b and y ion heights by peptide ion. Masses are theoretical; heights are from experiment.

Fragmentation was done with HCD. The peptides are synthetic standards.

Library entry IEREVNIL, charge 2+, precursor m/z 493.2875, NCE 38
132.102 240 y1
243.134 30 b2
245.186 40 y2
314.177 10 b5^2
371.198 10 b6^2
399.235 60 b3
427.740 10 b7^2
436.745 40 y7^2
528.278 100 b4
627.346 190 b5
741.389 999 b6
743.441 30 y6
854.473 50 b7
872.484 30 y7

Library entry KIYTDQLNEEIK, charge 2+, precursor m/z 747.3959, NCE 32
147.113 479 y1
242.186 200 b2
260.197 280 y2
389.239 80 y3
405.250 40 b3
518.282 80 y4
553.280 80 b9^2
632.325 280 y5
745.409 200 y6
873.468 240 y7
988.495 360 y8
1089.542 439 y9
1105.552 80 b9
1234.595 200 b10
1252.606 999 y10
1365.690 320 y11

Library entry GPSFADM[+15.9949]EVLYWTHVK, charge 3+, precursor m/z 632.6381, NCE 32
147.113 220 y1
155.081 400 b2
242.114 190 b3
246.181 90 y2
383.240 310 y3
389.182 40 b4
417.219 130 y6^2
473.761 70 y7^2
484.288 430 y4
575.246 90 b6
661.334 60 y10^2
670.367 749 y5
718.848 70 y11^2
722.281 80 b7
754.366 180 y12^2
827.900 70 y13^2
833.430 999 y6
851.324 360 b8
871.416 80 y14^2
946.515 859 y7
950.392 260 b9
1045.583 150 y8
1063.476 60 b10
1174.625 140 y9

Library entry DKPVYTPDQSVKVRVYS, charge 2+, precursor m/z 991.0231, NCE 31
244.129 80 b2
341.182 30 b3
440.250 80 b4
524.283 100 y4
533.306 10 y9^2
603.314 80 b5
623.351 60 y5
639.346 140 y11^2
689.870 100 y12^2
704.361 130 b6
751.446 80 y6
771.402 140 y13^2
807.436 30 b14^2
820.936 30 y14^2
850.515 30 y7
856.970 30 b15^2
869.462 999 y15^2
916.441 40 b8
933.510 220 y16^2
937.547 60 y8
938.502 70 b16^2
1044.500 20 b9
1065.605 200 y9
1180.632 40 y10
1277.685 909 y11
1378.733 330 y12
1541.796 240 y13
1640.864 40 y14
1737.917 70 y15

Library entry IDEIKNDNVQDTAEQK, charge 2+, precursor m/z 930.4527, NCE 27
147.113 90 y1
229.118 190 b2
275.171 310 y2
358.161 999 b3
404.214 140 y3
471.245 320 b4
475.251 190 y4
576.299 490 y5
599.340 70 b5
642.807 20 b11^2
691.326 290 y6
693.331 40 b12^2
695.334 669 y12^2
713.383 150 b6
728.849 30 b13^2
751.876 579 y13^2
793.371 60 b14^2
816.397 639 y14^2
819.384 370 y7
828.410 250 b7
857.400 90 b15^2
873.911 280 y15^2
918.453 140 y8
942.453 80 b8
1032.496 290 y9
1041.521 190 b9
1147.523 260 y10
1169.580 120 b10
1261.566 919 y11
1284.607 240 b11
1385.654 50 b12
1389.661 400 y12
1456.691 70 b13
1502.745 30 y13
1585.734 170 b14
1713.793 40 b15

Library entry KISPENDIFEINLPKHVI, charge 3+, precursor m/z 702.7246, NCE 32
132.102 64 y1
231.170 204 y2
242.186 172 b2
297.192 97 y5^2
329.218 311 b3
353.734 43 y6^2
368.229 483 y3
392.695 107 b7^2
410.756 64 y7^2
449.237 54 b8^2
467.298 107 y8^2
496.324 75 y4
522.772 54 b9^2
531.819 43 y9^2
555.314 86 b5
587.293 129 b10^2
593.377 999 y5
605.353 54 y10^2
643.835 21 b11^2
669.357 54 b6
700.856 21 b12^2
706.461 193 y6
757.398 32 b13^2
776.430 21 y13^2
784.384 623 b7
820.504 333 y7
889.478 97 y15^2
897.468 440 b8
932.994 118 y16^2
933.588 129 y8
938.502 32 b16^2
988.036 21 b17^2
989.536 11 y17^2
1044.536 150 b9
1062.631 107 y9
1173.579 268 b10
1209.699 118 y10
1286.663 21 b11
1400.706 21 b12

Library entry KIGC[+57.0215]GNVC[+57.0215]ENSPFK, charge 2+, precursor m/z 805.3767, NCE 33
147.113 243 y1
242.186 175 b2
294.181 189 y2
299.208 67 b3
391.234 796 y3
478.266 229 y4
592.309 216 y5
610.263 94 b11^2
721.352 135 y6
729.371 175 b7
732.324 54 b13^2
881.382 459 y7
889.402 67 b8
980.451 216 y8
1018.444 135 b9
1094.494 94 y9
1132.487 121 b10
1151.515 324 y10
1219.519 229 b11
1311.546 135 y11
1316.572 54 b12
1368.567 999 y12
1463.641 108 b13
1481.651 270 y13